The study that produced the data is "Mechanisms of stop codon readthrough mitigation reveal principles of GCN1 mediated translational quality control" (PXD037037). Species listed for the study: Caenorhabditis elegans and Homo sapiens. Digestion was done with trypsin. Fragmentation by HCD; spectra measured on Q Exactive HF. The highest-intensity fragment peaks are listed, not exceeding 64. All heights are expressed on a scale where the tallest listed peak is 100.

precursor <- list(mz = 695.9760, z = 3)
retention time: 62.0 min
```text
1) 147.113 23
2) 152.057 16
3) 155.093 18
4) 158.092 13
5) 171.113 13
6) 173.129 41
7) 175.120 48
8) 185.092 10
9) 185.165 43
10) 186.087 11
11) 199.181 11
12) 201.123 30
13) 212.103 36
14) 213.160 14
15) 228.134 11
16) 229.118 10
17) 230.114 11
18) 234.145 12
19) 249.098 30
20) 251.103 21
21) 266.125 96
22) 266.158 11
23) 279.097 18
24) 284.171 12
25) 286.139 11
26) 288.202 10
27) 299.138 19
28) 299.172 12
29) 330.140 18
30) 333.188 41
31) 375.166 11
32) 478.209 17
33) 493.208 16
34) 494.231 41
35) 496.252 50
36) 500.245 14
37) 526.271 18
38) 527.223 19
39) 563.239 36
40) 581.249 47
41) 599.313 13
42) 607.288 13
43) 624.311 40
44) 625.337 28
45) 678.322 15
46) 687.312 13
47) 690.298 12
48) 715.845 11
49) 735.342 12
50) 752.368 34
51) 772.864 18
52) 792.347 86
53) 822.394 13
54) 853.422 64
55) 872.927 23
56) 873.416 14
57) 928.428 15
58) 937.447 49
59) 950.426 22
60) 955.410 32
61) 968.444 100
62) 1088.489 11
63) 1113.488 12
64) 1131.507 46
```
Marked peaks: {"y1-NH3": 158.092, "y1": 175.120, "SP internal": 185.092, "PN internal": 212.103, "TQ internal": 230.114, "b2-NH3": 249.098, "YD-CO internal": 251.103, "b2": 266.125, "YD internal": 279.097, "SPN internal": 299.138, "y3": 333.188, "PNY internal": 375.166, "b8²⁺": 478.209, "y4": 496.252, "b5-H2O": 563.239, "b5": 581.249, "y5-NH3": 607.288, "y5": 624.311, "precursor-NH3³⁺": 690.298, "y6-NH3": 735.342, "y6": 752.368, "b7": 792.347, "y7": 853.422, "y8-H2O": 950.426, "b8": 955.410, "y8": 968.444, "y9-H2O": 1113.488, "y9": 1131.507}
Peptide candidates:
* HQPMSPNYYDTQQYGTR (0.99)
Chemical formula: C90H128N26O30S
Calculated mass: 2084.9010 Da
Error: +2.5 ppm
Intensity explained: 60%
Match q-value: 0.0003
Stretches of unproven order: H1-Q2, P3-S5, P6-N7, G15-T16